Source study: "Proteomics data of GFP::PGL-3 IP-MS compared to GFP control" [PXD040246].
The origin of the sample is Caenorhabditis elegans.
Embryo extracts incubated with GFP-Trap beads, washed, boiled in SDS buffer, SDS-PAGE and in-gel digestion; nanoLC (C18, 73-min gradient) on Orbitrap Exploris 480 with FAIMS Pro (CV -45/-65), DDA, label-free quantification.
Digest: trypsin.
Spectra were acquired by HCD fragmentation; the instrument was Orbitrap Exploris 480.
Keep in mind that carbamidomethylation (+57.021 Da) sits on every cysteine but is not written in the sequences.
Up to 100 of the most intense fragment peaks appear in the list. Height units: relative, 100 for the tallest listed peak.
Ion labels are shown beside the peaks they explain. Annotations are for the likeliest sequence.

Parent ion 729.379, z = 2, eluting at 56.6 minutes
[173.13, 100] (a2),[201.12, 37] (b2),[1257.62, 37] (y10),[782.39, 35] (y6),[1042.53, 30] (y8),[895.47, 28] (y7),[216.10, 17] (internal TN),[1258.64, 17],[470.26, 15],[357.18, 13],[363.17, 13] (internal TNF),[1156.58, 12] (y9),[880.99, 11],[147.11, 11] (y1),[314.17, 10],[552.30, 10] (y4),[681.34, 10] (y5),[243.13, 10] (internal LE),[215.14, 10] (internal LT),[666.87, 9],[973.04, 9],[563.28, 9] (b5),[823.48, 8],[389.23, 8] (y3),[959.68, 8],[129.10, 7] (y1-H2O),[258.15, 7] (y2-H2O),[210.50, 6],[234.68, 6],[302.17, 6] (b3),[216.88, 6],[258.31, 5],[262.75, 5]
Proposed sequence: TVTNFLTEYLEK - near certain, 99%
Formula: C67H104N14O22
Intensity explained: 75%
Species: Caenorhabditis elegans
Stretches of unproven order: T1-V2, L10-E11